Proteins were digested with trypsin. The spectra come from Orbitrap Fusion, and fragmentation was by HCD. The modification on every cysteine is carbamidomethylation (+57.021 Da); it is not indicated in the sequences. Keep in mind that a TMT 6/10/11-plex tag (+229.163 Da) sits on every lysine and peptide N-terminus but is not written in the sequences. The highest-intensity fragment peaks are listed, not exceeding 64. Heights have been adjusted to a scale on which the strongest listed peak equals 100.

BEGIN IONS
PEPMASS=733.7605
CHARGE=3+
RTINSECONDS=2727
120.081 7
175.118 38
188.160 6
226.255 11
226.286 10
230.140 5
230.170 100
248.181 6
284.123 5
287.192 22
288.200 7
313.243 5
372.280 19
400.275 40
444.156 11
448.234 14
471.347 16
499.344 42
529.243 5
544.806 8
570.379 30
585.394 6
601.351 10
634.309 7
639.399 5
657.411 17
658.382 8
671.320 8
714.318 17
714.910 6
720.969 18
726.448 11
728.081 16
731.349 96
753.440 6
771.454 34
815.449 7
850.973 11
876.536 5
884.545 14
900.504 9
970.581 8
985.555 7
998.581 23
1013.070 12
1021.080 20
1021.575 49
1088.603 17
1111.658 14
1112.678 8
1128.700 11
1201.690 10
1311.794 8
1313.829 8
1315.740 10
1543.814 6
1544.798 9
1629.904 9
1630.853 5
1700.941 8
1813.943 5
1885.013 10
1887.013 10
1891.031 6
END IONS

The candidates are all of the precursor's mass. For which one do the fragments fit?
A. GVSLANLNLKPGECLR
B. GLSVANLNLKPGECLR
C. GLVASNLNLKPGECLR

GLVASNLNLKPGECLR, choice C. Per candidate, the matched b and y ions number 20 for A, 22 for B and 28 for C.

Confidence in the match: confident, 99%
Peak assignments:
175.118 → y1
288.200 → y2
448.234 → y3
634.309 → y5
731.349 → y6
1088.603 → y7
544.806 → y7++
1201.690 → y8
601.351 → y8++
1315.740 → y9
658.382 → y9++
714.910 → y10++
1629.904 → y12
815.449 → y12++
1700.941 → y13
850.973 → y13++
900.504 → y14++
287.192 → b1
400.275 → b2
499.344 → b3
570.379 → b4
657.411 → b5
771.454 → b6
884.545 → b7
998.581 → b8
1111.658 → b9
876.536 → b13++
1013.070 → b15++
714.318 → y6-NH3
639.399 → b5-H2O
753.440 → b6-H2O
726.448 → b10-NH3++
372.280 → a2
471.347 → a3
970.581 → a8
728.081 → precursor-NH3+++
284.123 → internal-PGE
444.156 → internal-PGEC
585.394 → internal-NLK
230.170 → intact tag